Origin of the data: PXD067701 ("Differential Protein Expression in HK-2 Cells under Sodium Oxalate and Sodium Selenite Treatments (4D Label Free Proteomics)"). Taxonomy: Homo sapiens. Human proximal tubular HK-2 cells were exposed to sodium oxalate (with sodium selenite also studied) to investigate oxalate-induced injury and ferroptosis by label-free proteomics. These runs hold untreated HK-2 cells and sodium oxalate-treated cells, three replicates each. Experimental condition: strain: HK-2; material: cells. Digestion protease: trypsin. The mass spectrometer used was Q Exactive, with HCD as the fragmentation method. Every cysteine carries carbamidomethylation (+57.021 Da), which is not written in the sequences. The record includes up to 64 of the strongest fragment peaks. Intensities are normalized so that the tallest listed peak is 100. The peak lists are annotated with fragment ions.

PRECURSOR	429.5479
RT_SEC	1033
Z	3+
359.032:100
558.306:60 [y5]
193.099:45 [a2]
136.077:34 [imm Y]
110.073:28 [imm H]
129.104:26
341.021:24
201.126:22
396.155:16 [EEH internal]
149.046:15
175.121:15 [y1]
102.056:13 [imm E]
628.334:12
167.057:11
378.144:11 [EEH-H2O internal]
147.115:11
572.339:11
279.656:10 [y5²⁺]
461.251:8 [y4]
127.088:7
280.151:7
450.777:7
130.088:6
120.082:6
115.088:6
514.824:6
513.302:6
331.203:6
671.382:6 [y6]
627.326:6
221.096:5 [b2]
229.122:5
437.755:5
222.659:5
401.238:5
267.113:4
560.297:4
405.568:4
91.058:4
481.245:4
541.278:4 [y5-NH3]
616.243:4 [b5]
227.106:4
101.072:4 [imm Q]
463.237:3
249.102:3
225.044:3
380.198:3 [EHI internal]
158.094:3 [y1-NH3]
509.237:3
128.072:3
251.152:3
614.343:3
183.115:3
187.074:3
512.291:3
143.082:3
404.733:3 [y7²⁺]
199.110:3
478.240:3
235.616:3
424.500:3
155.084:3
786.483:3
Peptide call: GYEEHIPGQTR (99%)
Calculated mass: 1285.6051 Da
Bond coverage: 6 of 10
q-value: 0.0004
Protein's organism: Homo sapiens
Observed mass: 1285.622 Da